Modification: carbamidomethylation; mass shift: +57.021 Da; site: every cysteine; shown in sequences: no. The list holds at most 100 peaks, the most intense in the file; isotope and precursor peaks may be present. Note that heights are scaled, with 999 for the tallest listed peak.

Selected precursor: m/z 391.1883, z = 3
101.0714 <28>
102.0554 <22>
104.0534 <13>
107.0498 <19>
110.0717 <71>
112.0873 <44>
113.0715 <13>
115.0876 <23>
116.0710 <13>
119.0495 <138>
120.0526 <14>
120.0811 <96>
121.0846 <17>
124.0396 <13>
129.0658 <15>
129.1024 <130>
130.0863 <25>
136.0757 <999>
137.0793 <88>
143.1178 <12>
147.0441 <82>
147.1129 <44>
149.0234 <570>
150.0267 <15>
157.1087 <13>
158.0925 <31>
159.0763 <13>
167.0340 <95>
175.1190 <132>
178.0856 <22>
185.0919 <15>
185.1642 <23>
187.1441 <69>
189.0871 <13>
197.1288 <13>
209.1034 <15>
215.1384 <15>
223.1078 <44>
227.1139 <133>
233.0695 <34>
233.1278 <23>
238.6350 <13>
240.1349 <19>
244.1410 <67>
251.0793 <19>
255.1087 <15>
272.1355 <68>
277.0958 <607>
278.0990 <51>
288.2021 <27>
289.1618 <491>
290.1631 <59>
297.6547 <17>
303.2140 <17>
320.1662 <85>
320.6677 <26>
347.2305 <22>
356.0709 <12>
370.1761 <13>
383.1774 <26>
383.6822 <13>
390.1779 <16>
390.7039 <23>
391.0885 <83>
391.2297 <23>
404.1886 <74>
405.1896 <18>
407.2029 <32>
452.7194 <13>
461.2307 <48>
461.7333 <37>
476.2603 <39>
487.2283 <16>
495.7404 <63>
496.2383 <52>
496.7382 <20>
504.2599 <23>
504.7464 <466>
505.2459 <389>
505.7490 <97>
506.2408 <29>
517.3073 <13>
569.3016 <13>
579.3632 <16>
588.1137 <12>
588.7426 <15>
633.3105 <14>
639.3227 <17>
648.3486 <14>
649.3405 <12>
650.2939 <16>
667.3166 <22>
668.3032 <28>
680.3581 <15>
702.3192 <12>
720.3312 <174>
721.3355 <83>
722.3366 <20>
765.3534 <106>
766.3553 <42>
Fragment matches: imm(R-NH3) 112.09; imm(Y) 136.08; imm(Y) 13C 137.08; y1-H2O 157.11; y1-NH3 158.09; y1 175.12; a2 223.11; internal SR 244.14; y2-NH3 272.14; y2 289.16; y2 13C 290.16; y6²⁺ 383.18; y6²⁺ 13C 383.68; y3 404.19; y3 13C 405.19; b3 407.20; y7-NH3²⁺ 452.72; y7²⁺ 461.23; y7²⁺ 13C 461.73; a4 476.26; b4-NH3 487.23; y8-H2O²⁺ 495.74; y8-H2O²⁺ 13C 496.24; y8-H2O²⁺ 13C2 496.74; b4 504.26; y8²⁺ 504.75; y8²⁺ 13C 505.25; y8²⁺ 13C2 505.75; a5 639.32; b5-NH3 650.29; b5 667.32; y5 668.30; y6 765.35; y6 13C 766.36
Sequences that fit:
1. YSRPYTDNR: 0.99
Mods: none | Elemental formula: C50H74N16O17 | Mass error: +1.1 ppm | Bond coverage: 8 of 8 | From protein: Histone-lysine N-methyltransferase SETD2 (SETD2, Q9BYW2) | Position in protein: 446-454 | Precursor neutral mass: 1170.543 Da | Stretches of unproven order: none

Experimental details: Origin (species): Homo sapiens. The sample: strain: HEK293T; medium: DMEM with 10% fetal calf serum and 2 mM glutamine; method: Q Exactive, HCD, label-free. Cleaved with trypsin. The method of fragmentation was HCD.